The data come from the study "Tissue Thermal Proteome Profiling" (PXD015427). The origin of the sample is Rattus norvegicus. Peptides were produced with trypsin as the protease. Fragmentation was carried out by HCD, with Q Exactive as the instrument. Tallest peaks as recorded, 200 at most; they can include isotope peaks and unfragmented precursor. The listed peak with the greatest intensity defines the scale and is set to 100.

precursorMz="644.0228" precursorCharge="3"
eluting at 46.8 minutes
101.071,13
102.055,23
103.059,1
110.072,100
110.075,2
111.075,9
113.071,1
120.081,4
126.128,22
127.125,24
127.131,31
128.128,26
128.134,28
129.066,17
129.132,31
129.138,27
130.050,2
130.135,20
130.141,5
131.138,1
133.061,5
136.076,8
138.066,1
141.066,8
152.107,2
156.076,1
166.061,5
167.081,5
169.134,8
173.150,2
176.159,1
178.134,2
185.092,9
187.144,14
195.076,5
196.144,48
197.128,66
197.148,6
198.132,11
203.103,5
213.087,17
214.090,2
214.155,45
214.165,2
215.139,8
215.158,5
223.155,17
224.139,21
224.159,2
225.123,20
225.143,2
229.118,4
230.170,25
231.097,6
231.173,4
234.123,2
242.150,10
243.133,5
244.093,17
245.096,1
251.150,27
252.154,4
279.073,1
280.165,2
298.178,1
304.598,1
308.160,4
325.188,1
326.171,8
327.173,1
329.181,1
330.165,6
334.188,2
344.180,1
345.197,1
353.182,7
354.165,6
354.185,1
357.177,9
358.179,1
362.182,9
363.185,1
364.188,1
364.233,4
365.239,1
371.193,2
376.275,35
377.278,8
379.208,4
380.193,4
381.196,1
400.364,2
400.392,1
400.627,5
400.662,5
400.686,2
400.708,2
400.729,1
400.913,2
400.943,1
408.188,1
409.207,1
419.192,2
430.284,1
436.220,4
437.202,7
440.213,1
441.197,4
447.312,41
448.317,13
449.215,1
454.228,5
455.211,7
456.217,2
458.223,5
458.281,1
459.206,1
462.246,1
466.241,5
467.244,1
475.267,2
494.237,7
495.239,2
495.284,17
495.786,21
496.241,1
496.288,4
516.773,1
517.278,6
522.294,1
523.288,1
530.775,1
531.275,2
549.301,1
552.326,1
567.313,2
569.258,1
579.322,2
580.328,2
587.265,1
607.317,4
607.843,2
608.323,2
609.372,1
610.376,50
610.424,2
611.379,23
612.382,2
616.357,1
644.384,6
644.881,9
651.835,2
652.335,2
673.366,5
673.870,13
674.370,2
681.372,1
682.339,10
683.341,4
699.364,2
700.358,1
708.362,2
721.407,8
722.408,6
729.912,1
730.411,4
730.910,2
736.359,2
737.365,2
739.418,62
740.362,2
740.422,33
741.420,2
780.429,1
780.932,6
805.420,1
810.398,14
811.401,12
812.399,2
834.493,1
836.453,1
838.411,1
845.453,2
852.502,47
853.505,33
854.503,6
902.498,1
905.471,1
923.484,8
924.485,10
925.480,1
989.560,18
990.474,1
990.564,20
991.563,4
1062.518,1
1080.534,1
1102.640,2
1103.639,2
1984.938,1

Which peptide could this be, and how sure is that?
QLETIDQLHLEYAK[+229.1629] (99%)

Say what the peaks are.
376.275 is y1, 447.312 is y2, 610.376 is y3, 739.418 is y4, 852.502 is y5, 989.560 is y6, 495.284 is y6²⁺, 1102.640 is y7, 673.366 is y9²⁺, 729.912 is y10²⁺, 780.429 is y11²⁺, 242.150 is b2, 371.193 is b3, 430.284 is y2-NH3, 721.407 is y4-H2O, 834.493 is y5-H2O, 224.139 is b2-H2O, 225.123 is b2-NH3, 353.182 is b3-H2O, 354.165 is b3-NH3, 454.228 is b4-H2O, 455.211 is b4-NH3, 567.313 is b5-H2O, 682.339 is b6-H2O, 810.398 is b7-H2O, 923.484 is b8-H2O, 530.775 is b9-H2O²⁺, 651.835 is b11-H2O²⁺, 652.335 is b11-NH3²⁺, 101.071 is a1, 214.155 is a2, 187.144 is int TI-CO, 197.128 is int TI-H2O, 203.103 is int ET-CO, 213.087 is int ET-H2O, 215.139 is int TI, 223.155 is int LH-CO, 229.118 is int ID, 231.097 is int ET, 243.133 is int LE, 244.093 is int DQ, 251.150 is int LH, 326.171 is int LET-H2O, 330.165 is int TID, 344.180 is int LET, 357.177 is int IDQ, 362.182 is int HLE-H2O, 364.233 is int LHL, 379.208 is int QLH, 380.193 is int HLE, 458.223 is int TIDQ, 459.206 is int ETID, 494.237 is int DQLH, 102.055 is immonium E, 110.072 is immonium H, 136.076 is immonium Y, 230.170 is whole tag, 126.128 is reporter ion, 127.125 is reporter ion, 127.131 is reporter ion, 128.128 is reporter ion, 128.134 is reporter ion, 129.132 is reporter ion, 129.138 is reporter ion, 130.135 is reporter ion, 130.141 is reporter ion, 131.138 is reporter ion, 103.059 is immonium E M+1, 111.075 is immonium H M+1, 198.132 is int TI-H2O M+1, 214.090 is int ET-H2O M+1, 215.158 is a2 M+1, 224.159 is int LH-CO M+1, 225.143 is b2-H2O M+1, 231.173 is whole tag M+1, 245.096 is int DQ M+1, 252.154 is int LH M+1, 327.173 is int LET-H2O M+1, 354.185 is b3-H2O M+1, 358.179 is int IDQ M+1, 363.185 is int HLE-H2O M+1, 365.239 is int LHL M+1, 377.278 is y1 M+1, 381.196 is int HLE M+1, 448.317 is y2 M+1, 456.217 is b4-NH3 M+1, 495.239 is int DQLH M+1, 496.241 is int DQLH M+2, 531.275 is b9-H2O²⁺ M+1, 611.379 is y3 M+1, 612.382 is y3 M+2, 683.341 is b6-H2O M+1, 722.408 is y4-H2O M+1, 740.422 is y4 M+1, 741.420 is y4 M+2, 811.401 is b7-H2O M+1, 812.399 is b7-H2O M+2, 853.505 is y5 M+1, 854.503 is y5 M+2, 990.564 is y6 M+1, 991.563 is y6 M+2, 1103.639 is y7 M+1

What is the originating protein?
Alpha-actinin-4 (Actn4, Q9QXQ0), residues 522 to 535 (other genes whose proteins hold it: 3).

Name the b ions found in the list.
b2 and b3.

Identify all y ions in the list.
y1, y2, y3, y4, y5, y6, y7, y9, y10 and y11.

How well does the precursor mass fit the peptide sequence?
theoretical_mz=644.0210; error=+2.9 ppm.